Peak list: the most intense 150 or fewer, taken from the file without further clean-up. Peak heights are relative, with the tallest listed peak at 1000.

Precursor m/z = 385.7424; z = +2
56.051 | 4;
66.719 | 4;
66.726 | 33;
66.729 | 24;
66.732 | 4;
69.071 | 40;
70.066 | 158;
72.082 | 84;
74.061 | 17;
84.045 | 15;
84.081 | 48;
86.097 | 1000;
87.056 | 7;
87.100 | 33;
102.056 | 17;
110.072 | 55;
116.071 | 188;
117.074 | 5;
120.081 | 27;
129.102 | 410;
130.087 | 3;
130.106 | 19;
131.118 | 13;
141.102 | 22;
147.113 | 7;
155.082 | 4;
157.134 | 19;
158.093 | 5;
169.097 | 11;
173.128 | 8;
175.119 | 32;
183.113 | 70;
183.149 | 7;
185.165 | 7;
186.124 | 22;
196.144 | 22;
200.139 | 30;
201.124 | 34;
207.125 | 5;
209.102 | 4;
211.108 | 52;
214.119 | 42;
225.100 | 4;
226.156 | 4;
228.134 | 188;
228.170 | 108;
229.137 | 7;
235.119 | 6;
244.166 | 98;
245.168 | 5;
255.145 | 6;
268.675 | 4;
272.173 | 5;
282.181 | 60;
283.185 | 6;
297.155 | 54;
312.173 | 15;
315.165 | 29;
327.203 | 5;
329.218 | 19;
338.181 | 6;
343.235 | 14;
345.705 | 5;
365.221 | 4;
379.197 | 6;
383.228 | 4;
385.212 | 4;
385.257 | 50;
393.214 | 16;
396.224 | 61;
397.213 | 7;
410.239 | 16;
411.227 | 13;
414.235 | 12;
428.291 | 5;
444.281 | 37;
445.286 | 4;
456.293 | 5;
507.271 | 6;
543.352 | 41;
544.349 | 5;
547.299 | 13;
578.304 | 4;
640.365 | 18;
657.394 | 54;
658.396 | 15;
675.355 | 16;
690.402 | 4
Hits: {"INVTVKP": 0.99}
Modifications: none; Molecular formula: C35H63N9O10; Theoretical neutral mass: 769.4698 Da; Precursor mass error: +0.6 ppm; Intensity explained: 69%; Cleavages seen: 6 of 6; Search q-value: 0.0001; Source protein: Uncharacterized protein (MXAN_4211, Q1D4N7); Protein positions: 453-459; Organism: Myxococcus xanthus
Annotated peaks:
70.066 immonium P
72.082 immonium V
74.061 immonium T
84.081 immonium K-NH3
86.097 immonium L/I
87.056 immonium N
87.100 immonium L/I isotope
116.071 y1
117.074 y1 isotope
173.128 internal VT-CO
183.113 internal VT-H2O
186.124 internal NV-CO
200.139 a2
201.124 internal VT
211.108 b2-NH3
214.119 internal NV
226.156 y2-H2O
228.134 b2
228.170 internal VK
229.137 b2 isotope
244.166 y2
245.168 y2 isotope
297.155 internal NVT-H2O
315.165 internal NVT
327.203 b3
329.218 internal TVK
343.235 y3
410.239 b4-H2O
411.227 b4-NH3
414.235 internal NVTV
428.291 internal VTVK
444.281 y4
445.286 y4 isotope
543.352 y5
640.365 y6-NH3
657.394 y6
658.396 y6 isotope

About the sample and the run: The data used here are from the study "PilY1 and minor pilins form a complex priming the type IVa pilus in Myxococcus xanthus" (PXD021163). Sample: Myxococcus xanthus DK 1622. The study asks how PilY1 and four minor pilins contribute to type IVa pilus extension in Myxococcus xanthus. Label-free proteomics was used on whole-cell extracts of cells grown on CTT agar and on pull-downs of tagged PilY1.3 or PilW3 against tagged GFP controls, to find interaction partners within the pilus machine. Sample conditions: strain: DK1622 derivative. Protease: trypsin. Measurements were performed with Q Exactive as the instrument.